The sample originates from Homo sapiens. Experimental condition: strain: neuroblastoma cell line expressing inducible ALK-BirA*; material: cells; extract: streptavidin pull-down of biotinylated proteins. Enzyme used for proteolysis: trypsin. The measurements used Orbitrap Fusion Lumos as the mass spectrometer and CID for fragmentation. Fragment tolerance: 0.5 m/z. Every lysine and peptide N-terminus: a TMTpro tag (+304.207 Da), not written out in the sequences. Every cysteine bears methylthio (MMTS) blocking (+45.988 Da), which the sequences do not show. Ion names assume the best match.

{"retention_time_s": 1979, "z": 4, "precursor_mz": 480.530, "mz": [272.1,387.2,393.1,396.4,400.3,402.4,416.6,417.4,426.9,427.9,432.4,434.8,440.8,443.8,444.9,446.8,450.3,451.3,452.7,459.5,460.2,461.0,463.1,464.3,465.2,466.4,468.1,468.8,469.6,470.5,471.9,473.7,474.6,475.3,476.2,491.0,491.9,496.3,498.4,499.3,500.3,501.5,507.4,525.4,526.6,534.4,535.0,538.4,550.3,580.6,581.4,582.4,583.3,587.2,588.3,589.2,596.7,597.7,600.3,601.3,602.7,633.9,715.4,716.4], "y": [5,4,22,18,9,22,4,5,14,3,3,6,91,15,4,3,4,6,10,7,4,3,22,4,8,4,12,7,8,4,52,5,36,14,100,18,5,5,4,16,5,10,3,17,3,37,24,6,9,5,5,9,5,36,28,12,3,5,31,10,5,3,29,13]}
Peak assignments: 272.1 y2 | 400.3 y3 | 402.4 b6(3+) | 426.9 y7(2+) | 440.8 b7(3+) | 474.6 b8(3+) | 476.2 precursor-H2O(4+) | 491.0 b4(2+) | 499.3 y4 | 500.3 y4 M+1 | 534.4 b5(2+) | 582.4 y5-H2O or b11(3+) | 600.3 y5 | 601.3 y5 M+1 | 715.4 y6 | 716.4 y6 M+1
Suggested sequence: KGSVSHDTVQPR
P(correct): 99%
Also possible: none found
Modified residues: only the fixed ones; Theoretical neutral mass: 1918.0882 Da; Share of listed intensity explained: 49%; Backbone bonds with an ion: 7 of 11; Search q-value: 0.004; Protein match: RalBP1-associated Eps domain-containing protein 1 (REPS1, Q96D71); Residues: 141-152; Protein's organism: Homo sapiens; Observed mass: 1918.091 Da